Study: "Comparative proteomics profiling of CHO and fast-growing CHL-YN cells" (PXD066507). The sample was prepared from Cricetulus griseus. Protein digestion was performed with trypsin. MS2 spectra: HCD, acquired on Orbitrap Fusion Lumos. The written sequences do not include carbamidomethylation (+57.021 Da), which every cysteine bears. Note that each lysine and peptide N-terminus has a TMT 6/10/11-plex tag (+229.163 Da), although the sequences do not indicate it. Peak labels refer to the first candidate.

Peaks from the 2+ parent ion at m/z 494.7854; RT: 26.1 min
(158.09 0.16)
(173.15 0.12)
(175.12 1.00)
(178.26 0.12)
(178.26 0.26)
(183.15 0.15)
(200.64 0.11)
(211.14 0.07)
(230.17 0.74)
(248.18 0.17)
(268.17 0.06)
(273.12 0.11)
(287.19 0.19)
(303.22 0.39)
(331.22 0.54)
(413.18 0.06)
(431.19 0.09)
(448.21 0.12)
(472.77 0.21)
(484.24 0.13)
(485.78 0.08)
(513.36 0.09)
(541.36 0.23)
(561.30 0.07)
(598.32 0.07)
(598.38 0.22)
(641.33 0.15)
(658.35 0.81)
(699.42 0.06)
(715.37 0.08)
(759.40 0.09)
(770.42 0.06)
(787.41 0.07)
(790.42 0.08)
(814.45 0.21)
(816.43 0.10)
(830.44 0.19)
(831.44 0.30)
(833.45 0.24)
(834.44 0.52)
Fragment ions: 158.09 -> y(1)-17 | 175.12 -> y(1) | 183.15 -> internal-PI-28 | 211.14 -> internal-PI | 230.17 -> cleaved tag | 268.17 -> internal-PIG | 273.12 -> y(2)-17 | 303.22 -> a(1) | 331.22 -> b(1) | 431.19 -> y(4)-17 | 448.21 -> y(4) | 484.24 -> internal-PIGTD | 485.78 -> prec-18^2 | 513.36 -> a(3) | 541.36 -> b(3) | 561.30 -> y(5) | 598.38 -> b(4) | 641.33 -> y(6)-17 | 658.35 -> y(6) | 699.42 -> b(5) | 814.45 -> b(6)
Top hit: TPIGTDR - high
Modifications: only the fixed ones
Chemical formula: C39[13C]4H74N11[15N]O14
Calculated mass: 987.5552 Da
Precursor mass error: +1.1 ppm
Bond coverage: 6 of 6
Residues the ladder does not order: none